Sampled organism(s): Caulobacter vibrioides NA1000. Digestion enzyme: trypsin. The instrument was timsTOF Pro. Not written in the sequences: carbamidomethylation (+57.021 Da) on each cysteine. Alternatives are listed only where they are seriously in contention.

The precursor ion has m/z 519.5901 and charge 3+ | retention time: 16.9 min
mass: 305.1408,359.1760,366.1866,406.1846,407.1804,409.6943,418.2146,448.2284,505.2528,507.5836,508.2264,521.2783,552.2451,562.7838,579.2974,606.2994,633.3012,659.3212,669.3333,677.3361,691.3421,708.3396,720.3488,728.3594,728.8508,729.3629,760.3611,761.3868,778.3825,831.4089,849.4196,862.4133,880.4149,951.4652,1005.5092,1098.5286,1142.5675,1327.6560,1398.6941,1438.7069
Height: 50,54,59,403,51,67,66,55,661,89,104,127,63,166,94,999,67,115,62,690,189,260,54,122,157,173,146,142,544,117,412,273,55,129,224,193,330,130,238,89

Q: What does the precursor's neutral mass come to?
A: 1555.748 Da, found by subtracting 1.00728 from the m/z and multiplying the difference by 3.

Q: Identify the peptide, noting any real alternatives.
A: {"TGAGQHGVATATVCAR": "99%"}

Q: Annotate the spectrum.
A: b7(2+) = 305.1408, y3 = 406.1846, y4 = 505.2528, b6 = 552.2451, y11-H2O(2+) = 562.7838, y5 = 606.2994, y6-H2O = 659.3212, y6 = 677.3361, b8 = 708.3396, y15(2+) = 728.3594, y7 = 778.3825, y8-H2O = 831.4089, y8 = 849.4196, b10-H2O = 862.4133, b10 = 880.4149, b11 = 951.4652, y10 = 1005.5092, y11 = 1142.5675, y13 = 1327.6560, y14 = 1398.6941

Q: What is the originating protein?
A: Tryptophan synthase beta chain (trpB, P12290), residues 122 to 137.

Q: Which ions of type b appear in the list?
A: b6, b7, b8, b10 and b11.